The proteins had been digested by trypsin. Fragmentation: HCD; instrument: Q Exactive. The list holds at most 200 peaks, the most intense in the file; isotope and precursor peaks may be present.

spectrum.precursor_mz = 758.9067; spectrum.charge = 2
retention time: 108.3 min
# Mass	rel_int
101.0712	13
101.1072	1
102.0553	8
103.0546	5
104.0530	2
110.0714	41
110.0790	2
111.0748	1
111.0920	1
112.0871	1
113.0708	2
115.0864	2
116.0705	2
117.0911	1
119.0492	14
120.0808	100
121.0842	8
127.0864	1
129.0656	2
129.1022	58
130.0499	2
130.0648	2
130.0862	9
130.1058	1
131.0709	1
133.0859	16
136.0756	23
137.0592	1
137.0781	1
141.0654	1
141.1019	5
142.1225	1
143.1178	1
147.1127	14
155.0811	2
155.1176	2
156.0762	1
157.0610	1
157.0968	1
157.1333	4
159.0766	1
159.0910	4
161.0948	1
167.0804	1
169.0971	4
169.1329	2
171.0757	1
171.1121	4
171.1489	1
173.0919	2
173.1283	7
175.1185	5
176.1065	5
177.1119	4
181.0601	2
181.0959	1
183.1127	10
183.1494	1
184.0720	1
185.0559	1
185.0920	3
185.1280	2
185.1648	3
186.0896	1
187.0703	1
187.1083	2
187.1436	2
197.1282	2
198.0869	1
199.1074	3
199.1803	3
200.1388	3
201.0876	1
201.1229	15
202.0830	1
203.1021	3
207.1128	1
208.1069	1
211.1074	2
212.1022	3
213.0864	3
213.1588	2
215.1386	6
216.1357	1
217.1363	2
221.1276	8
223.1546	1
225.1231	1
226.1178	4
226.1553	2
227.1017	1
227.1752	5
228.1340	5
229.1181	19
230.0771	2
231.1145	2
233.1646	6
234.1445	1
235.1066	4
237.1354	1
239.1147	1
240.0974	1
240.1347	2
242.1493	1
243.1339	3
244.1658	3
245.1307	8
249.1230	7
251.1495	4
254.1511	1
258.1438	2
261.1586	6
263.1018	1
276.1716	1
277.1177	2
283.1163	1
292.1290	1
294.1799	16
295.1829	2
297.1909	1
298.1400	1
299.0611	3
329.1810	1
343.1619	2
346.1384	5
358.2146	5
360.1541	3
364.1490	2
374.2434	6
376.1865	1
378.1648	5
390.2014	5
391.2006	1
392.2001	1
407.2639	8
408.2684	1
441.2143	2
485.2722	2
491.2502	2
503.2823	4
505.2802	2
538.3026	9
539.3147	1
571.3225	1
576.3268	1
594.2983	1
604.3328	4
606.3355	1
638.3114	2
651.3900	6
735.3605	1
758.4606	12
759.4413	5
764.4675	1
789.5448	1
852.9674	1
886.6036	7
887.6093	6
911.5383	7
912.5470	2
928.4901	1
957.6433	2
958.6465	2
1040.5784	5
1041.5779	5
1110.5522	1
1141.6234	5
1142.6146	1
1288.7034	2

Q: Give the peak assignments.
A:
mz,ion
147.1127,y1
294.1799,y2
407.2639,y3
538.3026,y4
651.3900,y5
764.4675,y6
911.5383,y7
1040.5784,y8
1141.6234,y9
571.3225,y9++
1288.7034,y10
229.1181,b2
376.1865,b3
1110.5522,b9
129.1022,y1-H2O
130.0862,y1-NH3
276.1716,y2-H2O
211.1074,b2-H2O
201.1229,a2
346.1384,int(DFT-H2O)
358.2146,int(LLM)
360.1541,int(FTE-H2O)
364.1490,int(DFT)
374.2434,int(FLL)
378.1648,int(FTE)
390.2014,int(EFL)
392.2001,int(MIF)
491.2502,int(TEFL)
503.2823,int(EFLL)
505.2802,int(FLLM)
101.1072,imm(K)
102.0553,imm(E)
104.0530,imm(M)
120.0808,imm(F)
121.0842,imm(F) iso1
295.1829,y2 iso1
408.2684,y3 iso1
912.5470,y7 iso1
1041.5779,y8 iso1

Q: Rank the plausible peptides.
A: LDFTEFLLMIFK (almost certain)

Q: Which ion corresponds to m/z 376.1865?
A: The peak at m/z 376.1865 is assigned to b3, which represents the first 3 residues (LDF), charge 1+.

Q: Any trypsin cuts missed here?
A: None present.

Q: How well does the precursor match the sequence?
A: The m/z calculates to 758.9096, so the error is -3.9 ppm.